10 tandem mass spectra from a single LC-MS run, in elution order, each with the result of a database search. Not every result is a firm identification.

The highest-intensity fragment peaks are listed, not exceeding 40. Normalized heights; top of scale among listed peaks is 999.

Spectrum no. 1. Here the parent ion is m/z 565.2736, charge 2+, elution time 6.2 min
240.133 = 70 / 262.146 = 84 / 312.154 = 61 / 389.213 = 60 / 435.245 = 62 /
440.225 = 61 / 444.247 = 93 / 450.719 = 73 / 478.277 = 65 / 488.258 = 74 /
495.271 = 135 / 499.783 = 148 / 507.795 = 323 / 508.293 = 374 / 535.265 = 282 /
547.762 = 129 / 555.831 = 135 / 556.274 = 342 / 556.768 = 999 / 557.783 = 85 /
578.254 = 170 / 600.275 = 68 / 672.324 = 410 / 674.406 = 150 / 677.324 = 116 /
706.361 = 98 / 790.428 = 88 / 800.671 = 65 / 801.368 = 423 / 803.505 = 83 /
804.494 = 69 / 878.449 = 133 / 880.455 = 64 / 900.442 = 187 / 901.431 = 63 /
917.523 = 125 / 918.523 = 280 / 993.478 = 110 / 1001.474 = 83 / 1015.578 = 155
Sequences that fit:
- QTVEHLC(cam)SR, probability 0.99
Formula: C45H76N16O16S
Theoretical neutral mass: 1128.5346 Da
Error: -1.7 ppm
Measured neutral mass: 1128.533 Da
Peaks accounted for: 556.768: precursor-NH3 2+; 801.368: y6; 672.324: y5; 556.274: precursor-H2O 2+; 535.265: y4; 900.442: y7; 578.254: b5-NH3; 262.146: y2; 1001.474: y8; 450.719: y7 2+; 312.154: b3-NH3

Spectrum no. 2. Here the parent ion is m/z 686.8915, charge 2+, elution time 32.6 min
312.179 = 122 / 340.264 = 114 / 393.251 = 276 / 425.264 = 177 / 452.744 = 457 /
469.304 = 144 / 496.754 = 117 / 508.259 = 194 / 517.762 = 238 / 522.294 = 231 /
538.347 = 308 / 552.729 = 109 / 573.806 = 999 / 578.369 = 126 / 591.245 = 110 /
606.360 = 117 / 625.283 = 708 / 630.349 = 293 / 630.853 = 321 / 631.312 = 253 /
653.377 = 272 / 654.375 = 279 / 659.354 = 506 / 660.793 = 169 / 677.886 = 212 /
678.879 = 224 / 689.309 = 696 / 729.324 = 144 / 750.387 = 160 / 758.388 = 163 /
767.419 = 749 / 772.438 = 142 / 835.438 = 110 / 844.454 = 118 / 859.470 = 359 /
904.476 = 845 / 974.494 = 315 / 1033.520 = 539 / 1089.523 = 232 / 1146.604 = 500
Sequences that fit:
- IILEHNDLVHR(me), probability 0.60
- something unlisted, probability 0.40
Measured neutral mass: 1371.768 Da
Peaks accounted for: 573.806: y9 2+; 904.476: y7; 767.419: y6; 1033.520: y8; 1146.604: y9; 452.744: y7 2+; 630.853: y10 2+ iso1; 538.347: y4; 630.349: y10 2+; 653.377: y5; 677.886: precursor-H2O 2+; 508.259: y8-H2O 2+; 425.264: y3; 750.387: y6-NH3; 469.304: b4; 578.369: a5; 606.360: b5; 340.264: b3; 835.438: b7

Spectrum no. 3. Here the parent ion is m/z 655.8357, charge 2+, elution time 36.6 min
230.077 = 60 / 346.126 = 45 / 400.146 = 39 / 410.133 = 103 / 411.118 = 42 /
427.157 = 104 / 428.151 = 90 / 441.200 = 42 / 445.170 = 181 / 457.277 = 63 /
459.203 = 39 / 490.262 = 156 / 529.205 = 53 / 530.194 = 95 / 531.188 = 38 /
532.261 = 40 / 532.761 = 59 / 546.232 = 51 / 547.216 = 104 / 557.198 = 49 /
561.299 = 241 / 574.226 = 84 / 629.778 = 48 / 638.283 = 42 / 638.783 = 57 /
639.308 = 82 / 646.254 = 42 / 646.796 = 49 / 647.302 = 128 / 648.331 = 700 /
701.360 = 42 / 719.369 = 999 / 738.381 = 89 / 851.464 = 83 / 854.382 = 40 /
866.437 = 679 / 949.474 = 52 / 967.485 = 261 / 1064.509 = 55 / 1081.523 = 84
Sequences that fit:
- PSTHNMSVPNVK, probability 0.45
- something unlisted, probability 0.55
Measured neutral mass: 1309.657 Da
Peaks accounted for: 457.277: y4; 854.382: b8

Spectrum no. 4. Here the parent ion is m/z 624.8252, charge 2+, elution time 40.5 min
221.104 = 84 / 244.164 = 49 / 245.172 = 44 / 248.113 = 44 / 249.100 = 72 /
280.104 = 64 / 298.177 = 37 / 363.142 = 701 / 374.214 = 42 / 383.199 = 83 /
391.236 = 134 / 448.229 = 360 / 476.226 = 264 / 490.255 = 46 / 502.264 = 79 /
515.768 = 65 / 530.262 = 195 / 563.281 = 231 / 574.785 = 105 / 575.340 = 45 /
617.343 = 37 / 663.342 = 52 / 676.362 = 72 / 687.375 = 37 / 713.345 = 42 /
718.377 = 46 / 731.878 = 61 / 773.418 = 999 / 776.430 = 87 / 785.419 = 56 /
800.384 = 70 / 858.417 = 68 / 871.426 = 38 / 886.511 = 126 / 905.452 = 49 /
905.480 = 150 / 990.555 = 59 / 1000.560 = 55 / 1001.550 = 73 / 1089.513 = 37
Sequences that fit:
- (pyro)-EHNIPLGDFPK, probability 0.70
- something unlisted, probability 0.30
Measured neutral mass: 1247.636 Da
Peaks accounted for: 773.418: y7; 363.142: b3; 448.229: a4; 476.226: b4; 563.281: y5; 530.262: PLGDF internal; 391.236: y3; 886.511: y8; 221.104: a2; 249.100: b2; 676.362: y6; 858.417: b8; 1000.560: y9; 244.164: y2; 374.214: y3-NH3

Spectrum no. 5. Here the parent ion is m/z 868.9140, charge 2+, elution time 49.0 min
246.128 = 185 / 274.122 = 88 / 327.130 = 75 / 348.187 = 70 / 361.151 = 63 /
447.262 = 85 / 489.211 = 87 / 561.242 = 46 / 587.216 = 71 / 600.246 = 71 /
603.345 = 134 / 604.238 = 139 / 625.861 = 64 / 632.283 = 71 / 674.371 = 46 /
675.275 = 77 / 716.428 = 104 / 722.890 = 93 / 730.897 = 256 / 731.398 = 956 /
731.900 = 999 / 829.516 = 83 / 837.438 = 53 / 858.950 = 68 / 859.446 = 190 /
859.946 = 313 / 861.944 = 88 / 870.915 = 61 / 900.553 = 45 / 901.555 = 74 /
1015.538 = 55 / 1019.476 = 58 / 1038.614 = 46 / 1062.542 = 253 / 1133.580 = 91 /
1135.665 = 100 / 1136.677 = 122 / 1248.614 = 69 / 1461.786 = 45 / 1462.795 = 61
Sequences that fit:
- (fo)-FNAQDAPQYEVAVEK, probability 0.35
- something unlisted, probability 0.65
Measured neutral mass: 1735.813 Da
Peaks accounted for: 1062.542: y9; 604.238: b5; 1133.580: y10; 489.211: b4; 675.275: b6; 587.216: b5-NH3; 1248.614: y11; 361.151: b3; 837.438: y7; 674.371: y6

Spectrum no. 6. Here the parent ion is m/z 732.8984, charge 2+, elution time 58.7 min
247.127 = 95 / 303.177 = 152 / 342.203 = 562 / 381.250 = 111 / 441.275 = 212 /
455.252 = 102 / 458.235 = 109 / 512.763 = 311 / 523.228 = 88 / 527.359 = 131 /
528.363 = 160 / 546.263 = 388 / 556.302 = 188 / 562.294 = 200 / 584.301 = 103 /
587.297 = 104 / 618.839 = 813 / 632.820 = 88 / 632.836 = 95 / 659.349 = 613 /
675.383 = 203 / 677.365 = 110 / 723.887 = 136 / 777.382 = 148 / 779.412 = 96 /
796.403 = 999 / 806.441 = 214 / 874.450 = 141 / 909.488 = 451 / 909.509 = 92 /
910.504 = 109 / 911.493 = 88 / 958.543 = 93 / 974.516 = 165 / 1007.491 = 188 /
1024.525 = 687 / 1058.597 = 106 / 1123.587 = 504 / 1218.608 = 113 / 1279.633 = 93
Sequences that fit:
- DILVDIHLNEQR, probability 0.75
- something unlisted, probability 0.25
Measured neutral mass: 1463.782 Da
Peaks accounted for: 796.403: y6; 618.839: y10 2+; 1024.525: y8; 659.349: y5; 342.203: b3; 1123.587: y9; 909.488: y7; 546.263: y4; 512.763: y8 2+; 806.441: b7; 441.275: b4; 675.383: y11 2+; 562.294: y9 2+; 556.302: b5; 1007.491: y8-NH3; 303.177: y2; 723.887: precursor-H2O 2+; 455.252: y7 2+

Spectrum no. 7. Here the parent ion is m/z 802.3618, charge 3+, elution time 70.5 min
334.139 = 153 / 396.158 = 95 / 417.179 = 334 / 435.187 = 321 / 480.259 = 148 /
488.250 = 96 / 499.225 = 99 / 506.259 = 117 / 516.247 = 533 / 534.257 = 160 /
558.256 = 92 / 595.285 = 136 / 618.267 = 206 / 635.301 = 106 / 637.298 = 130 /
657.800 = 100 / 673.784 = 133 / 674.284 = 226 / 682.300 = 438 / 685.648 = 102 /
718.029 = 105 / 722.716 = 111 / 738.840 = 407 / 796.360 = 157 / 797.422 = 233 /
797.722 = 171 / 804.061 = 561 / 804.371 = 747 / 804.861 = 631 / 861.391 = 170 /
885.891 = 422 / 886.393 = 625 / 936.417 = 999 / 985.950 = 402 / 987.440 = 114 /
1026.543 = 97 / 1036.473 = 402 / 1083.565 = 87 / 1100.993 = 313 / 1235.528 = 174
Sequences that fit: no confident match
Measured neutral mass: 2404.064 Da

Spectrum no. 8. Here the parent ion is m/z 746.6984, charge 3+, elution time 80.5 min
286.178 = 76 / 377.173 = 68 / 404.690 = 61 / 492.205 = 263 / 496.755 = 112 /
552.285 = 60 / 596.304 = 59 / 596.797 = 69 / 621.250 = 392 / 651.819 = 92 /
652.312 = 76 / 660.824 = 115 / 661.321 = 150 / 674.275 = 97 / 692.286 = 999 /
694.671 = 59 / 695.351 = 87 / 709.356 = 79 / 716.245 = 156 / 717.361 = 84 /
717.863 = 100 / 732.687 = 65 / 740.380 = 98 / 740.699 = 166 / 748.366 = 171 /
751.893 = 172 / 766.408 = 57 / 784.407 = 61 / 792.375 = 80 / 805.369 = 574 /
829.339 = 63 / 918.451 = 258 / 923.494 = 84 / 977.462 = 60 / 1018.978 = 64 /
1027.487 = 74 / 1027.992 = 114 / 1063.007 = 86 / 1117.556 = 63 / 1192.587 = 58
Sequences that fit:
- IATLEQQLAEAQLIAEDSDR with an aluminium ion in place of three protons (+23.958 Da) (unlocalised), probability 0.90
Measured neutral mass: 2237.073 Da
Peaks accounted for: 692.286: y6; 805.369: y7; 621.250: y5; 492.205: y4; 918.451: y8; 740.699: precursor-H2O 3+; 1027.992: y18 2+ iso1; 674.275: y6-H2O; 1063.007: y19 2+; 286.178: b3; 1027.487: y18 2+; 377.173: y3; 1018.978: y18-NH3 2+; 1117.556: y10; 784.407: b7; 1192.587: b11; 766.408: b7-H2O

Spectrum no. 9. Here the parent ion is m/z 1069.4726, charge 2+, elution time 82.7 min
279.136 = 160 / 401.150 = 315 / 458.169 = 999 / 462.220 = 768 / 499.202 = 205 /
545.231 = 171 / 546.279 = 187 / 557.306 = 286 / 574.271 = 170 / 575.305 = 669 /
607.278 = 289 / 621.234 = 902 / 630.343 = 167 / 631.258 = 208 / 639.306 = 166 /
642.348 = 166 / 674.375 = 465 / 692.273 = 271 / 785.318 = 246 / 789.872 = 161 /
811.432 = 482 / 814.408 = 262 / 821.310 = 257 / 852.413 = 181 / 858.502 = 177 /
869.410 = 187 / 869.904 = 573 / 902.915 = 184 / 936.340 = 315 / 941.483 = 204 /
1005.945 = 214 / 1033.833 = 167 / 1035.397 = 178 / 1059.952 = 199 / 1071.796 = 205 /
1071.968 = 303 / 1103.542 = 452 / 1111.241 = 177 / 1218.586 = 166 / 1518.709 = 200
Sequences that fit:
- (fo)-DC(cam)LGFAEDVYEHVLGEEK, probability 0.85
- something unlisted, probability 0.15
Formula: C93H136N22O34S
Theoretical neutral mass: 2136.9310 Da
Error: -0.2 ppm
Measured neutral mass: 2136.931 Da
Peaks accounted for: 621.234: b5; 462.220: y4; 575.305: y5; 811.432: y7; 674.375: y6; 1103.542: y9; 936.340: b8; 692.273: b6; 821.310: b7

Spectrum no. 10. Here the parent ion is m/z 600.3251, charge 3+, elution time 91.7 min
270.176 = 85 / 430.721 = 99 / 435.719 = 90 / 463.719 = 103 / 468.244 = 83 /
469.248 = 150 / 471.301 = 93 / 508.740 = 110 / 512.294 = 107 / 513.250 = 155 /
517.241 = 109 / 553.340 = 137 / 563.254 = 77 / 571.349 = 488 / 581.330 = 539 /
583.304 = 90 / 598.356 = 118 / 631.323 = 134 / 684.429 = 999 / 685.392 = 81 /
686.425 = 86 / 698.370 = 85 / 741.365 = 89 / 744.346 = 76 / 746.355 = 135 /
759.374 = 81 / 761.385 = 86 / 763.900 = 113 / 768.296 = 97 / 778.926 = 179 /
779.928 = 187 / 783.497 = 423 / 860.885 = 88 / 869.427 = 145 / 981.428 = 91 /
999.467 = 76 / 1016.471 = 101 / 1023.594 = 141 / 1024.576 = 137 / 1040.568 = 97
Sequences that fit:
- ELKDIC(cam)QEVLT(-h2o)LLDK, probability 0.25
- ELKDIC(cam)QEVLTLLD(-h2o)K, probability 0.15
- something unlisted, probability 0.60
Measured neutral mass: 1797.953 Da
Peaks accounted for (top candidate): 684.429: y6; 581.330: b5-H2O; 571.349: y5; 783.497: y7; 778.926: y13 2+; 869.427: b7-H2O; 553.340: y5-H2O; 508.740: b8 2+; 517.241: KDIC(cam) internal; 512.294: y9-NH3 2+; 1016.471: b8; 741.365: b6-H2O; 468.244: b4-H2O; 759.374: b6

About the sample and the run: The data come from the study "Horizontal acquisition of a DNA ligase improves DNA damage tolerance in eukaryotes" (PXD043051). The sample analysed here came from Adineta vaga. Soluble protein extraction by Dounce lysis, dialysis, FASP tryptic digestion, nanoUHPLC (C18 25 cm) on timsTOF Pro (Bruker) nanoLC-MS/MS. Experimental condition: material: whole animal soluble protein extract. Proteins were subjected to digestion with trypsin. The peptides were measured on timsTOF Pro.